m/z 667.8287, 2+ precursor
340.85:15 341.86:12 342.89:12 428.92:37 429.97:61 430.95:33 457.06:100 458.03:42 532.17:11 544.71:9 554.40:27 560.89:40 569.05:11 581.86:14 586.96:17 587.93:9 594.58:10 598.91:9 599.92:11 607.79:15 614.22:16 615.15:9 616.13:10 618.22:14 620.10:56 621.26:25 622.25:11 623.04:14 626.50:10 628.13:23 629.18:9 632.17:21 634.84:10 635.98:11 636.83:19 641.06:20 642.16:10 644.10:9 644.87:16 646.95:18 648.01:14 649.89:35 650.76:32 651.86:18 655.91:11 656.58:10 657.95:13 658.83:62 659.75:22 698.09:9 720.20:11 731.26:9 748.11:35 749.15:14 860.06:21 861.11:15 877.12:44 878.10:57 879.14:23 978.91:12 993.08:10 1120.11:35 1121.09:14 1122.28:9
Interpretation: TLGWEQYPQGR, 99%
Calculated monoisotopic mass: 1333.6415 Da | Error: +1.0 ppm | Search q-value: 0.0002 | Neutral mass: 1333.643 Da
Annotated peaks: 342.89 is y3-NH3 | 429.97 is a4 or y7-H2O++ | 457.06 is y4 | 532.17 is y8++ | 560.89 is y9++ | 569.05 is b5-H2O | 586.96 is b5 | 620.10 is y5 | 621.26 is y5 M+1 | 658.83 is p-H2O++ | 698.09 is b6-NH3 | 748.11 is y6 | 749.15 is y6 M+1 | 877.12 is y7 | 878.10 is b7 | 879.14 is b7 M+1 | 1120.11 is y9 | 1121.09 is y9 M+1

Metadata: Digestion of the proteins employed trypsin. Fragmentation | CID. Fragments were measured at unit resolution, so match them within 0.5 m/z.